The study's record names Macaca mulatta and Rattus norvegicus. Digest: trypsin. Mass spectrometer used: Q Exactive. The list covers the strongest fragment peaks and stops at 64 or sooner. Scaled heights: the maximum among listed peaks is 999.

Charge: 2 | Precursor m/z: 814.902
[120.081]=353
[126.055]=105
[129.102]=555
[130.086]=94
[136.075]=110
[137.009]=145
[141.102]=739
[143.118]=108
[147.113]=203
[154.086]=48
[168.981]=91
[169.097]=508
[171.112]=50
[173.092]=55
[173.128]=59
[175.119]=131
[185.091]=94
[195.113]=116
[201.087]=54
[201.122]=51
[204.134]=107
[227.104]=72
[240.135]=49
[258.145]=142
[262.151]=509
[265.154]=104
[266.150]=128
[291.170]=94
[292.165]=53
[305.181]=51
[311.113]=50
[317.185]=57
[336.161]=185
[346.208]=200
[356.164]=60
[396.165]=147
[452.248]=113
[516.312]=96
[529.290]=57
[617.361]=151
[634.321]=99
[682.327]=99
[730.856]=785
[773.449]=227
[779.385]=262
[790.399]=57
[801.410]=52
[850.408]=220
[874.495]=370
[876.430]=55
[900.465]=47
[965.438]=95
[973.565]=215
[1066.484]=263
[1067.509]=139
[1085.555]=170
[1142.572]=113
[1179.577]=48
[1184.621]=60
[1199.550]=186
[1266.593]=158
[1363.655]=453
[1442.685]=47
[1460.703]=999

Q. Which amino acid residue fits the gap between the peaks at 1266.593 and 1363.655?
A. Gap: 97.062 | Match: proline (P) | Residue mass: 97.053

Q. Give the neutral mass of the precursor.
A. That works out to 1627.789 Da: (m/z − 1.00728) × 2.

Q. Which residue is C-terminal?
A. It is arginine (R).

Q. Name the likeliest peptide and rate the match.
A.
1. APPPSLTDCIGTVDSR: almost certain

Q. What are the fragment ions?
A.
mz,ion
141.10,a2
143.12,int IG-28
169.10,b2
171.11,int IG
173.13,int SL-28
175.12,y1
185.09,int PS
195.11,int PP
201.12,int SL
240.14,int GTV-18
258.15,int GTV
262.15,y2
266.15,b3
292.17,int PPP
634.32,y6
682.33,y13^2+
730.86,y14^2+
779.39,b8
850.41,y8
965.44,y9
1066.48,y10
1179.58,y11
1266.59,y12
1363.66,y13
1442.69,y14-18
1460.70,y14

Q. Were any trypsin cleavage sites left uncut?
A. None present.

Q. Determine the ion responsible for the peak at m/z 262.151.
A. The ion at m/z 262.151 is y2, corresponding to the last 2 residues (SR), charge 1+.

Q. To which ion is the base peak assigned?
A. m/z 1460.703 is y14: the last 14 residues (PPSLTDCIGTVDSR), charge 1+.

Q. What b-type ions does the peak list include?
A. b2, b3 and b8.